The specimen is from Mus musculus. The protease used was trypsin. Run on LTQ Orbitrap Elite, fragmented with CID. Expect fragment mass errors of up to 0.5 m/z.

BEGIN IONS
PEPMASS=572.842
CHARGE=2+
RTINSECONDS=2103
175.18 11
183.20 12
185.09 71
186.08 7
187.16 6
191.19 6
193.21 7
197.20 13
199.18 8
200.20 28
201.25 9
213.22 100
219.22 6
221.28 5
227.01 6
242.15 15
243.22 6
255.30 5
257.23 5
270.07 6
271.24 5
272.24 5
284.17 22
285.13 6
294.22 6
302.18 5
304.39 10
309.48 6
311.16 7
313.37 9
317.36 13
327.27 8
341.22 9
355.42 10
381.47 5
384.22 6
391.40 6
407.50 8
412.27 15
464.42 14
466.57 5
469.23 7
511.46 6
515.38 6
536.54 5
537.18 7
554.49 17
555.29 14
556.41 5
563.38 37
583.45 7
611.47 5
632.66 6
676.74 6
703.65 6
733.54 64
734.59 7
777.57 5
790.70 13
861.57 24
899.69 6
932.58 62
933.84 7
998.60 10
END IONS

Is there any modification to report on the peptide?
Yes. To be listed: oxidation on M8.

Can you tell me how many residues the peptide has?
Residues: 11.

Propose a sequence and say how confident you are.
  VIAQGIVM(+15.99)AVK [almost certain]

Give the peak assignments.
y3 (317.36); y4 (464.42); y5 (563.38); y7 (733.54); y8 (861.57); y9 (932.58); b2 (213.22); b3 (284.17); b4 (412.27); b5 (469.23); b9 (899.69); b10 (998.60); a2 (185.09); a4 (384.22); y7 iso1 (734.59)

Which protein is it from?
Succinate--CoA ligase [ADP-forming] subunit beta, mitochondrial (Sucla2, Q9Z2I9), residues 386 to 396.

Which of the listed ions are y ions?
y3, y4, y5, y7, y8 and y9.